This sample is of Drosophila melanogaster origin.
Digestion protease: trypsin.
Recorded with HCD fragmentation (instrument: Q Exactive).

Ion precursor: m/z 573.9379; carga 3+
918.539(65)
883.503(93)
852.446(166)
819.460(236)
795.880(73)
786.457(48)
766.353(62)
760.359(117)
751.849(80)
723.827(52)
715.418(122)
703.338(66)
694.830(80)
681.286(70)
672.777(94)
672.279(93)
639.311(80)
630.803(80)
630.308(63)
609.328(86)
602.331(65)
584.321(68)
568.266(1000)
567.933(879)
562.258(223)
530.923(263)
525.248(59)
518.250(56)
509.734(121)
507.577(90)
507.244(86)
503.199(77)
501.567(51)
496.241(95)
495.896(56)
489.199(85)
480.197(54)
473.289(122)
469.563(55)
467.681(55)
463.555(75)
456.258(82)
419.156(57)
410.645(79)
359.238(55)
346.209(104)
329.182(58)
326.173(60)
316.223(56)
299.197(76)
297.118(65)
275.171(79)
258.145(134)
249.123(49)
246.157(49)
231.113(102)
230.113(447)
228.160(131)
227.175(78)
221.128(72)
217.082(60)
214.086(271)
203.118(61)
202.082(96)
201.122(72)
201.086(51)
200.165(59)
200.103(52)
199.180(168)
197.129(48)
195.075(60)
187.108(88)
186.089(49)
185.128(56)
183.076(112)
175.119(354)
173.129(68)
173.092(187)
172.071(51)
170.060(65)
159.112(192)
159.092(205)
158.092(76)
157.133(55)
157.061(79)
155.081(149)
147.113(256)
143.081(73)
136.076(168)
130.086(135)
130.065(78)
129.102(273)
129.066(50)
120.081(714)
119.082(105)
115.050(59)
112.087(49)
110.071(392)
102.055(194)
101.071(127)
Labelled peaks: 175.119: y1; 246.157: y2; 359.238: y3; 473.289: y4; 602.331: y5; 715.418: y6; 786.457: y7; 883.503: y8; 639.311: y11^2+; 703.338: y12^2+; 760.359: y13^2+; 507.244: y13^3+; 795.880: y14^2+; 530.923: y14^3+; 201.086: b2; 158.092: y1-17; 456.258: y4-17; 584.321: y5-18; 630.308: y11-18^2+; 630.803: y11-17^2+; 694.830: y12-17^2+; 751.849: y13-17^2+; 183.076: b2-18; 297.118: b3-18; 102.055: a1; 173.092: a2; 567.933: p-18^3+; 568.266: p-17^3+; 101.071: imm Q; 112.087: imm R-17; 507.577: y13^3+ M+1
Match: EANQEINPALENLAR, carrying a calcium ion in place of two protons (+37.947 Da) at an undetermined site - 90%
From protein: ATP-dependent RNA helicase p62 (Rm62, P19109) | Organism: Drosophila melanogaster | Measured neutral mass: 1718.792 Da